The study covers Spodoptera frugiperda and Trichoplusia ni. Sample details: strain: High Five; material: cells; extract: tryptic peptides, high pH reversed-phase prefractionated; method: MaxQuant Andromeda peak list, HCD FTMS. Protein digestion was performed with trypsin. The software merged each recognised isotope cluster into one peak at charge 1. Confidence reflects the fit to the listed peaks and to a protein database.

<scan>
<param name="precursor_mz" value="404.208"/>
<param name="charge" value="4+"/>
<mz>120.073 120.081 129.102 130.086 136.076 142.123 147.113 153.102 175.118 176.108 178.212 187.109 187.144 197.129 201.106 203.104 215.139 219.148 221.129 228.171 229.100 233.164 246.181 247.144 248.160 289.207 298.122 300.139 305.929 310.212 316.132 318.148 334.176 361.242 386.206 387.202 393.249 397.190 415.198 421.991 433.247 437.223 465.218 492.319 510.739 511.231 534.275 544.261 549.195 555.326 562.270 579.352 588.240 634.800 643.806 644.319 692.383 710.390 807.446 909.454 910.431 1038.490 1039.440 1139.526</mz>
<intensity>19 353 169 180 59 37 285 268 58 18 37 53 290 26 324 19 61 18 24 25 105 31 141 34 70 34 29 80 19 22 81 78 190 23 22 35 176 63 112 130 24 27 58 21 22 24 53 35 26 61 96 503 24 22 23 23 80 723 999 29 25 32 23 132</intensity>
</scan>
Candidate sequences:
1) ITLFTEGC(+57.02)HGHLTK (0.65)
2) ITIFTEGC(+57.02)HGHLTK (0.30)
The I/L forms fit the peaks equally well.
Peaks accounted for, taking the likeliest candidate:
mz,ion
120.081,imm. F
129.102,y1-H2O
130.086,y1-NH3
147.113,y1
187.144,a2
197.129,b2-H2O
215.139,b2
248.160,y2
310.212,b3-H2O
361.242,y3
510.739,y9-H2O++
511.231,y9-NH3++
555.326,y5
634.800,y11-H2O++
643.806,y11++
692.383,y6
1038.490,y9
1139.526,y10